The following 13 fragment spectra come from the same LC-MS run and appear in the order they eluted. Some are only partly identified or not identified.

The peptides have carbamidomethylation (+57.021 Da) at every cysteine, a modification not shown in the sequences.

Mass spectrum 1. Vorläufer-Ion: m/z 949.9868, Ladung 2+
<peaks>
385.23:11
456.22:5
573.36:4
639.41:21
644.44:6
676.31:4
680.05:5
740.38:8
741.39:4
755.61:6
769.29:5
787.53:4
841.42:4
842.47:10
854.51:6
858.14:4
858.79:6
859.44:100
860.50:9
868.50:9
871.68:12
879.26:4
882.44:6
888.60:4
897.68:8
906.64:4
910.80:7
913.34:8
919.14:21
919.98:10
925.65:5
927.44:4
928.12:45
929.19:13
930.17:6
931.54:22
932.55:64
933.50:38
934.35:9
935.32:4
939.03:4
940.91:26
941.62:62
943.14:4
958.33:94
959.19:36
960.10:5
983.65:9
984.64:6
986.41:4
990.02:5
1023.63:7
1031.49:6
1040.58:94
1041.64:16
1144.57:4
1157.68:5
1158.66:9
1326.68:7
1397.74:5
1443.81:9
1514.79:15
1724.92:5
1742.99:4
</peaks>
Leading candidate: RVEAPTTLGDNTAANNVR
P(correct): 99%
Runners-up: none
Mods: none | Molecular formula: C77H131N27O29 | Calculated mass: 1897.9606 Da | Share of listed intensity explained: 37% | Bond coverage: 10 of 17 | Protein: Vitelline membrane outer layer protein 1 homolog (VMO1, Q7Z5L0) | Neutral mass: 1897.959 Da | Stretches of unproven order: V2-E3, P5-T7, N11-T12, N15-R18
Fragment assignments:
ion	m/z
y5	573.36
y6 +A	644.44
y8 +NT	859.44
y10 +GD	1031.49
y11 +L	1144.57
y14 +PTT	1443.81
y15 +A	1514.79
y17 +VE	1742.99
b3 +RVE	385.23
b4 +A	456.22
b8	868.50
b9 +G	925.65
b10 +D	1040.58
b13 +NTA	1326.68
b14 +A	1397.74
y8-H2O	841.42
y8-NH3	842.47
b10-NH3	1023.63
p-H2O^2	940.91
y8 isotope	860.50
b10 isotope	1041.64

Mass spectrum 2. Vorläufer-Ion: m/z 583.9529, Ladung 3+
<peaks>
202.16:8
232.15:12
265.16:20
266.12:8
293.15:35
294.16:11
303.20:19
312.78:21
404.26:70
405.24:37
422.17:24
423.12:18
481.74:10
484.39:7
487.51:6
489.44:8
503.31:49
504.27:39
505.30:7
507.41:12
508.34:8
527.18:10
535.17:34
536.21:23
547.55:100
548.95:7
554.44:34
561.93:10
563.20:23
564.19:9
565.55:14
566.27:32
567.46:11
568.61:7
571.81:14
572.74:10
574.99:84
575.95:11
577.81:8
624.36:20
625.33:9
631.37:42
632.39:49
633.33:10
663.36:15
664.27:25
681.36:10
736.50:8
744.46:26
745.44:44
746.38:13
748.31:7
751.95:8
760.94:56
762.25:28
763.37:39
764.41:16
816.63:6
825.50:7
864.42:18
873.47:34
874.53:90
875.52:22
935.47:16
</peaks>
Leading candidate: APGEGPQVACTGPPSAPR selected as M+1
P(correct): 70%
Runners-up: other (confidence 30%)
Neutral mass: 1748.837 Da (M+1 peak)
Fragment assignments:
ion	m/z
y5	527.18
y6 +P	624.36
y6^2	312.78
y7 +G	681.36
y10^2 +ACT	507.41
y15^2	762.25
b8	736.50
b9^2 +A	404.26
b10^2 +C	484.39
b11^2 +T	535.17
b12^2 +G	563.20
y7-H2O	663.36
y7-NH3	664.27
b12-H2O^2	554.44
p-H2O^3	577.81
y6 isotope	625.33

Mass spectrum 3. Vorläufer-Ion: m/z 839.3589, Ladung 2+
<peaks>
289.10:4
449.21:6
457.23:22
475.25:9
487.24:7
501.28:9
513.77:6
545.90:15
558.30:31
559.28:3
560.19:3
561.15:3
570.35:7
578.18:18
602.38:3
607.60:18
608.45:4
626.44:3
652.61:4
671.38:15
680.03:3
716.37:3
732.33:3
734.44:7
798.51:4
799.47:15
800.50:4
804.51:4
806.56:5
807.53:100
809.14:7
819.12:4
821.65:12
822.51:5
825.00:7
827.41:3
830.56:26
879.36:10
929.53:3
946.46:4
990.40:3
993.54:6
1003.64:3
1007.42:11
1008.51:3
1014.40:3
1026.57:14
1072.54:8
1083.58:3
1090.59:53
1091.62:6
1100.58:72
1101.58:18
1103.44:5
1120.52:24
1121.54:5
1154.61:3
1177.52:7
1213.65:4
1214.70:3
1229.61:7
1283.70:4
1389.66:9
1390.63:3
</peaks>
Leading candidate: CQCEPGFQLGPNN[+0.9840]R
P(correct): 55%
Runners-up: CQCEPGFQLGPN[+0.9840]NR (confidence 45%)
Localization is not certain.
Protein: EGF-containing fibulin-like extracellular matrix protein 2 (EFEMP2, O95967) | Neutral mass: 1676.703 Da
Fragment assignments (best match):
ion	m/z
y4	501.28
y5 +G	558.30
y6 +L	671.38
y7 +Q	799.47
y8 +F	946.46
y9 +G	1003.64
y10 +P	1100.58
y11 +E	1229.61
y12 +C	1389.66
b2 +CQ	289.10
b3 +C	449.21
b4 +E	578.18
b6 +PG	732.33
b7 +F	879.36
b8 +Q	1007.42
b9 +L	1120.52
b10 +G	1177.52
y8-NH3	929.53
y10-NH3	1083.58
b8-NH3	990.40
b9-NH3	1103.44
p-H2O^2	830.56
y5 isotope	559.28
y7 isotope	800.50
b8 isotope	1008.51
y10 isotope	1101.58
b9 isotope	1121.54
y12 isotope	1390.63

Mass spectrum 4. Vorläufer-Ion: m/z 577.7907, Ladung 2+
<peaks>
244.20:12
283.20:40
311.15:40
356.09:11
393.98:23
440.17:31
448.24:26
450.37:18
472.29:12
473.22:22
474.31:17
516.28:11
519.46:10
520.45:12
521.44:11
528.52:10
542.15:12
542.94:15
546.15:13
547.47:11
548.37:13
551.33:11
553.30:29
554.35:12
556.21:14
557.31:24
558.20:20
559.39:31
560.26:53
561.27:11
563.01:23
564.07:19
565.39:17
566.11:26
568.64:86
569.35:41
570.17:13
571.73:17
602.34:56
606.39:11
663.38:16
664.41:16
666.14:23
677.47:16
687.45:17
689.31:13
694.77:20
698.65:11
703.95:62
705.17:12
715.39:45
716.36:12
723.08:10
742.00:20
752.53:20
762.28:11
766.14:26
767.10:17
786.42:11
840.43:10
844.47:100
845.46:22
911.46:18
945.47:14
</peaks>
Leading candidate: YFEISEAAPK
P(correct): 98%
Runners-up: none
Mods: none | Molecular formula: C54H79N11O17 | Calculated mass: 1153.5655 Da | Share of listed intensity explained: 36% | Bond coverage: 5 of 9 | Protein: Protocadherin Fat 4 (FAT4, Q6V0I7) | Neutral mass: 1153.567 Da | Stretches of unproven order: Y1-F2, S5-A7, P9-K10
Fragment assignments:
ion	m/z
y2 +PK	244.20
y6	602.34
y7 +I	715.39
y8 +E	844.47
b2 +YF	311.15
b3 +E	440.17
b4 +I	553.30
b7 +SEA	840.43
b8 +A	911.46
a2	283.20
p-H2O^2	568.64
b4 isotope	554.35
y7 isotope	716.36
y8 isotope	845.46

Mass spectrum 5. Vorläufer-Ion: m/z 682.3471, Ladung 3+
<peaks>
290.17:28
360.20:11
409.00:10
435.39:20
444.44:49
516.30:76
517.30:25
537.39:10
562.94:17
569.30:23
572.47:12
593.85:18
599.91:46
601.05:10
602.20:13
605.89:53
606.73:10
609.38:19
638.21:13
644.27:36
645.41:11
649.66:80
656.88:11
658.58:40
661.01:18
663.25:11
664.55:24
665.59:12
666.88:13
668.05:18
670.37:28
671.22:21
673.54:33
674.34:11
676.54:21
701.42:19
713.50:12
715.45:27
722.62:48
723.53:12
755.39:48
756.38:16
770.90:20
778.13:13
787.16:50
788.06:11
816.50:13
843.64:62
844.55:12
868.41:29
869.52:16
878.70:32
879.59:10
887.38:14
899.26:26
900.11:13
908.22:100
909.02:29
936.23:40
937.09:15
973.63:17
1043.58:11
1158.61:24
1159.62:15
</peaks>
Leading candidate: VMELEKEIAN[+0.9840]ATAKPEDR
P(correct): 99%
Runners-up: none
Mods: deamidation on N10 | Molecular formula: C86H145N23O32S | Calculated mass: 2044.0147 Da | Share of listed intensity explained: 59% | Bond coverage: 16 of 17 | Protein: Neprilysin (MME, P08473) | Neutral mass: 2044.019 Da | Stretches of unproven order: P15-E16
Fragment assignments:
ion	m/z
y2 +DR	290.17
y4 +PE	516.30
y5 +K	644.27
y6 +A	715.45
y7 +T	816.50
y8 +A	887.38
y8^2	444.44
y10^2 +AN[+0.9840]	537.39
y11^2 +I	593.85
y12^2 +E	658.58
y13^2 +K	722.62
y14^2 +E	787.16
y15^2 +L	843.64
y16^2 +E	908.22
y16^3	605.89
y17^2 +M	973.63
y17^3	649.66
b3 +VME	360.20
b9	1043.58
b10 +N[+0.9840]	1158.61
b13^2 +ATA	701.42
b16^2 +KPE	878.70
b17^2 +D	936.23
b12-H2O^2	656.88
p-H2O^3	676.54
y4 isotope	517.30
y5 isotope	645.41
b10 isotope	1159.62

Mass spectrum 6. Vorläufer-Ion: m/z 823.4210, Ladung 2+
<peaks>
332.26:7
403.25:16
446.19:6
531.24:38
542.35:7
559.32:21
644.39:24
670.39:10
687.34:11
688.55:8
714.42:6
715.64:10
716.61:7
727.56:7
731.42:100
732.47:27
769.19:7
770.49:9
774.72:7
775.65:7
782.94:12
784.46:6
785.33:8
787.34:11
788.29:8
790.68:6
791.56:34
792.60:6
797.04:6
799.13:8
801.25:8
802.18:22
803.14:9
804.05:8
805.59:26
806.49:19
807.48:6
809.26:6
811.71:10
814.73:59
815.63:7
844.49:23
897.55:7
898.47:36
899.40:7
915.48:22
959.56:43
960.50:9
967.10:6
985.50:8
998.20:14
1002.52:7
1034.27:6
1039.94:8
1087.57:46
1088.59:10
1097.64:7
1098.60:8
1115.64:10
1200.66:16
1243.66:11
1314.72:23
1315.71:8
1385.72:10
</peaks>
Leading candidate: M[+15.9949]LANLQN[+0.9840]ISLQNNR
P(correct): 98%
Runners-up: none
Mods: oxidation on M1 and deamidation on N7 | Molecular formula: C67H116N22O24S | Calculated mass: 1644.8254 Da | Share of listed intensity explained: 68% | Bond coverage: 10 of 13 | Protein: Leucine-rich repeat-containing protein 15 (LRRC15, Q8TF66) | Neutral mass: 1644.827 Da | Stretches of unproven order: M1-L2, N12-R14
Fragment assignments:
ion	m/z
y3 +NNR	403.25
y4 +Q	531.24
y5 +L	644.39
y6 +S	731.42
y7 +I	844.49
y8 +N[+0.9840]	959.56
y9 +Q	1087.57
y10 +L	1200.66
y11 +N	1314.72
y12 +A	1385.72
b3 +M[+15.9949]LA	332.26
b4 +N	446.19
b5 +L	559.32
b6 +Q	687.34
b8 +N[+0.9840]I	915.48
b9 +S	1002.52
b10 +L	1115.64
b11 +Q	1243.66
y6-NH3	714.42
b5-NH3	542.35
b6-NH3	670.39
b7-H2O	784.46
b7-NH3	785.33
b8-H2O	897.55
b8-NH3	898.47
b9-NH3	985.50
b10-H2O	1097.64
b10-NH3	1098.60
p-H2O^2	814.73
y6 isotope	732.47
b8-NH3 isotope	899.40
y8 isotope	960.50
y9 isotope	1088.59
y11 isotope	1315.71

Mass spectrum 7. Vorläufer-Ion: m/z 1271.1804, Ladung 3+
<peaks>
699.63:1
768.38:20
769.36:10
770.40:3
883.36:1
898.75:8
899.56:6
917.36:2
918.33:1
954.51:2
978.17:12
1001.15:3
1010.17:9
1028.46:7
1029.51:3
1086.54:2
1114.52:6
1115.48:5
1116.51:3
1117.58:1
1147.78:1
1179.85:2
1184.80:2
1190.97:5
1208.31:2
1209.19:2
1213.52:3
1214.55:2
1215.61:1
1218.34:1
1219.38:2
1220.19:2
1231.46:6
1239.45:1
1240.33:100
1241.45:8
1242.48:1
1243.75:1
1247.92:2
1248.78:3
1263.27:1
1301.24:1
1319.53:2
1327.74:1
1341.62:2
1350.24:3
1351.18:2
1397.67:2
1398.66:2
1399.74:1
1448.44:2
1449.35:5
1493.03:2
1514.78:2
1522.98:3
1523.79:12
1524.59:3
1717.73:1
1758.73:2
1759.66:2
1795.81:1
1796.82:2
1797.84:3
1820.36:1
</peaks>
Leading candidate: GWHCECSPGSCGPGLDCVPEGDALVCADPCQAHR
P(correct): 90%
Runners-up: none
Mods: only the fixed ones | Molecular formula: C153H231N49O54S6 | Calculated mass: 3810.5160 Da | Share of listed intensity explained: 21% | Bond coverage: 7 of 33 | Protein: Uromodulin (UMOD, P07911) | Neutral mass: 3810.519 Da | Stretches of unproven order: G1-S7, P8-C11, P13-V18, P19-L24, C26-D28, P29-R34
Fragment assignments:
ion	m/z
y6	768.38
y9 +CAD	1114.52
y10 +V	1213.52
y16^2	898.75
y22^2	1219.38
y23^2 +G	1247.92
y27^2	1448.44
b28^2	1522.98
y6 isotope	769.36
y9 isotope	1115.48
y10 isotope	1214.55

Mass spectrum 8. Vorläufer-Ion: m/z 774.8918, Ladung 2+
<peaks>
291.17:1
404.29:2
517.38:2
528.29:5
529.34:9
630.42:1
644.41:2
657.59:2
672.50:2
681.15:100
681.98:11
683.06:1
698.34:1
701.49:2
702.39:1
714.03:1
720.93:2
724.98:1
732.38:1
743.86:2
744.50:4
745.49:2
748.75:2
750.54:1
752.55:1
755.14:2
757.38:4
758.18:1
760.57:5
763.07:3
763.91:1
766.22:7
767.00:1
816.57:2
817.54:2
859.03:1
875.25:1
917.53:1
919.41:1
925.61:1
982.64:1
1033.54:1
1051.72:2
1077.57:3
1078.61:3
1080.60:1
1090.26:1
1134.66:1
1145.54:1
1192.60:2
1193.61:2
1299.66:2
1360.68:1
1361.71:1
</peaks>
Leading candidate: TSPAN[+0.9840]CTWLILGSK
P(correct): 95%
Runners-up: none
Mods: deamidation on N5 | Molecular formula: C68H109N17O22S | Calculated mass: 1547.7654 Da | Share of listed intensity explained: 49% | Bond coverage: 3 of 13 | Protein: Low-density lipoprotein receptor-related protein 10 (LRP10, Q7Z4F1) | Neutral mass: 1547.769 Da | Stretches of unproven order: T1-S2, P3-N5, C6-I10, L11-K14
Fragment assignments:
ion	m/z
y4	404.29
y9	1077.57
y12^2 +PAN[+0.9840]	681.15

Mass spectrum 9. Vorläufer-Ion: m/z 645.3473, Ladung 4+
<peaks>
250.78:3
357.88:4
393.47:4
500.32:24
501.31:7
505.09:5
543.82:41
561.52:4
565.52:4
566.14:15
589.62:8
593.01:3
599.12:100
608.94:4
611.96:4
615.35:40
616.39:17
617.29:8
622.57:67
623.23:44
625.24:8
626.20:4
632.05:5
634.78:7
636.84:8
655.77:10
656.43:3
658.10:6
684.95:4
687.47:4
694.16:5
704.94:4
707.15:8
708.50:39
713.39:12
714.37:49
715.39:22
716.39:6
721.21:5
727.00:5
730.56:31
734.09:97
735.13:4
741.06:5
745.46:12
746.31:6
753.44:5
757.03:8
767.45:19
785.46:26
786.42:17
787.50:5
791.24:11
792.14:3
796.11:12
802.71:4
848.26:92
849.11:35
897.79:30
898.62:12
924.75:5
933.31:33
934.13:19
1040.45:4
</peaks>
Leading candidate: GNNSHILLSALKYPAN[+0.9840]VAVDPVER
P(correct): 40%
Runners-up: GN[+0.9840]NSHILLSALKYPANVAVDPVER (confidence 5%); GNN[+0.9840]SHILLSALKYPANVAVDPVER (confidence 5%); other (confidence 50%)
Localization is not certain.
Neutral mass: 2577.360 Da
Fragment assignments (best match):
ion	m/z
y4	500.32
y4^2	250.78
y5 +D	615.35
y6 +V	714.37
y7 +A	785.46
b6	623.23
b16^2	848.26
b17^2 +V	897.79
b18^2 +A	933.31
b18^3	622.57
y7-H2O	767.45
y4 isotope	501.31
y5 isotope	616.39
y6 isotope	715.39

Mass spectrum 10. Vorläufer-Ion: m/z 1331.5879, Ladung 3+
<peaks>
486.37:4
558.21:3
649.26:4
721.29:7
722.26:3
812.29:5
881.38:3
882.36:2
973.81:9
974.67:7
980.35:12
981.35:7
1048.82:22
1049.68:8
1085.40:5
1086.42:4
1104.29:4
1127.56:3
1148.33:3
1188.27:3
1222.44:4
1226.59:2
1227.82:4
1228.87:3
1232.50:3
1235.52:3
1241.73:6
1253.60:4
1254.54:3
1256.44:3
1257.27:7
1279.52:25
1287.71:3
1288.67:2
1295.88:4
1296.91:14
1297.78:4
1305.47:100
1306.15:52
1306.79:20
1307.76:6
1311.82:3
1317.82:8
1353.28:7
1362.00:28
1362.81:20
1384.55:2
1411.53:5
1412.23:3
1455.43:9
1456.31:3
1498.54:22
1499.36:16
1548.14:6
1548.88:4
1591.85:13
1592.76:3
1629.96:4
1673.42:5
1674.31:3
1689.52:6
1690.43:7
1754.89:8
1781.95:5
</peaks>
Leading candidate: [+43.0058]-DLCGCYSVSSVLPGCAQPWNHGETFTCTAAHPELK
P(correct): 40%
Runners-up: other (confidence 60%)
Neutral mass: 3991.742 Da
Fragment assignments:
ion	m/z
y4	486.37
y10	1127.56
y18^2	1048.82
y23^2	1305.47
y24^2 +L	1362.00
y27^2 +SSV	1498.54
b5	649.26
b6 +Y	812.29
b9 +SVS	1085.40
b12 +SVL	1384.55
y23-NH3^2	1296.91
b7-H2O	881.38
b8-H2O	980.35
b8-H2O isotope	981.35
b9 isotope	1086.42

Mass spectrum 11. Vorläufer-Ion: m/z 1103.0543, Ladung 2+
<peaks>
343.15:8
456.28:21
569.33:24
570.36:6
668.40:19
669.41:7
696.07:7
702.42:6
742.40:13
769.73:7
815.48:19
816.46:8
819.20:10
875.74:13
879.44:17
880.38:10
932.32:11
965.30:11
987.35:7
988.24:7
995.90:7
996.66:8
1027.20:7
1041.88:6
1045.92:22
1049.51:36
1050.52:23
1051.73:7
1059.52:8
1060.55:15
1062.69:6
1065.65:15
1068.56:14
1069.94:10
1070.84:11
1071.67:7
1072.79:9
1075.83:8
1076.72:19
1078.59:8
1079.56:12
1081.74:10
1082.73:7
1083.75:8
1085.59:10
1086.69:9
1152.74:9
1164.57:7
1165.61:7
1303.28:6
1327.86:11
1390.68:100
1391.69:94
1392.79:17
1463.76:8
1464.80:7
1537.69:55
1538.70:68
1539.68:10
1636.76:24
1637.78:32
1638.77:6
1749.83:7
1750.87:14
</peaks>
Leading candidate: DVQIIVFPEDGIHGFN[+0.9840]FTR
P(correct): 90%
Runners-up: none
Mods: deamidation on N16 | Molecular formula: C102H149N25O30 | Calculated mass: 2204.0902 Da | Share of listed intensity explained: 55% | Bond coverage: 10 of 18 | Protein: Biotinidase (BTD, P43251) | Neutral mass: 2204.094 Da | Stretches of unproven order: D1-V2, P8-E9, G11-I12, G14-R19
Fragment assignments:
ion	m/z
y6	742.40
y7 +H	879.44
y9 +GI	1049.51
y10 +D	1164.57
y12 +PE	1390.68
y12^2	696.07
y13 +F	1537.69
y14 +V	1636.76
y14^2	819.20
y15 +I	1749.83
y15^2	875.74
y16^2 +I	932.32
y17^2 +Q	995.90
b3 +DVQ	343.15
b4 +I	456.28
b5 +I	569.33
b6 +V	668.40
b7 +F	815.48
b13	1463.76
b5 isotope	570.36
b6 isotope	669.41
b7 isotope	816.46
y7 isotope	880.38
y9 isotope	1050.52
y12 isotope	1391.69
b13 isotope	1464.80

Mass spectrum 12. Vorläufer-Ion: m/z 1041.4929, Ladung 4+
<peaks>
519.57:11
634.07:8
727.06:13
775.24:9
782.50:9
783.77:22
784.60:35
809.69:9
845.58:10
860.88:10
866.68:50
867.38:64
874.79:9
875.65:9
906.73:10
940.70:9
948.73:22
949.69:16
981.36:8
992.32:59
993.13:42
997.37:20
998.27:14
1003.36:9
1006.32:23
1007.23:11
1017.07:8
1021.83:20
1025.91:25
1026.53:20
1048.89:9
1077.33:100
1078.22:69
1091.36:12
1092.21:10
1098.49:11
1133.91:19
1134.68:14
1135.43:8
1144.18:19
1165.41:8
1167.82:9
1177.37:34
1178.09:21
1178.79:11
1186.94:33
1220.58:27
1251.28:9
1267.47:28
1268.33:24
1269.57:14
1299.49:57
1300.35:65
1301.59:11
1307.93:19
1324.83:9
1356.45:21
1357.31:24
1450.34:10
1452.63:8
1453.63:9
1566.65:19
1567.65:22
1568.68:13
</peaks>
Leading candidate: GWNFTGAHSGHLWNPM[+15.9949]SIGISFMGN[+0.9840]YMDRVPTPQAIR
P(correct): 30%
Runners-up: GWN[+0.9840]FTGAHSGHLWNPM[+15.9949]SIGISFMGNYMDRVPTPQAIR (confidence 30%); GWNFTGAHSGHLWN[+0.9840]PM[+15.9949]SIGISFMGNYMDRVPTPQAIR (confidence 10%); GWNFTGAHSGHLWNPM[+15.9949]SIGISFMGNYMDRVPTPQ[+0.9840]AIR (confidence 10%); other (confidence 20%)
Localization is not certain.
Neutral mass: 4161.942 Da
Fragment assignments (best match):
ion	m/z
y7	782.50
y9^2 +RV	519.57
y15^2	875.65
y18^2 +ISF	1048.89
y19^2 +G	1077.33
y21^2 +SI	1177.37
y22^2 +M[+15.9949]	1251.28
y23^2 +P	1299.49
y29^3	1098.49
y30^3 +H	1144.18
y31^3 +A	1167.82
y32^3 +G	1186.94
b25^3	906.73
b21^2 or y20^2	1133.91

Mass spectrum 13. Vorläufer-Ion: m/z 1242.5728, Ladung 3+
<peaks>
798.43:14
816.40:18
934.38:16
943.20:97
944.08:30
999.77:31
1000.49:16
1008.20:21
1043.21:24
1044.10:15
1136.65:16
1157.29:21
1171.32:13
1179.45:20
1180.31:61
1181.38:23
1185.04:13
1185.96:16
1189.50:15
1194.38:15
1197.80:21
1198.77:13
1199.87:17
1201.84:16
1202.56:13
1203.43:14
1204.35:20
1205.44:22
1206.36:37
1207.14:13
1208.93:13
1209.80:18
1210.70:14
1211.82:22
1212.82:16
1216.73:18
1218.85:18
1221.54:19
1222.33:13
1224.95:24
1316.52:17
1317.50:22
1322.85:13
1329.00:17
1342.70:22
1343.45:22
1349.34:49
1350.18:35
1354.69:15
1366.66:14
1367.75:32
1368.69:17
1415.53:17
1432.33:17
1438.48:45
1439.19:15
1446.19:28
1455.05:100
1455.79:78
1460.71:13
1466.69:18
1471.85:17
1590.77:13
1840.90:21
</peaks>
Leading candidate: VDCVATGLPNPEISWSLPDGSLVNSFM[+15.9949]QSDDSGGR selected as M+2
P(correct): 85%
Runners-up: other (confidence 15%)
Mods: oxidation on M27 | Molecular formula: C157H243N43O58S2 | Calculated mass: 3722.6829 Da | Share of listed intensity explained: 27% | Bond coverage: 9 of 34 | Protein: Matrix-remodeling-associated protein 5 (MXRA5, Q9NR99) | Neutral mass: 3724.697 Da (M+2 peak) | Stretches of unproven order: V1-L8, P9-N10, P11-I13, S14-W15, P18-L22, S25-R35
Fragment assignments:
ion	m/z
y11	1202.56
y12 +N	1316.52
y13 +V	1415.53
y18^2	943.20
y19^2 +L	999.77
y20^2 +S	1043.21
y22^2 +SW	1179.45
y25^2 +PEI	1349.34
y27^2 +PN	1455.05
b8	816.40
b13	1366.66
b8-H2O	798.43

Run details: The sample originates from Homo sapiens. Experimental condition: method: Orbitrap Fusion Lumos, trypsin digest, CID. The enzyme used for digestion was trypsin. Fragment ions were generated by CID. Fragment tolerance: 0.5 m/z.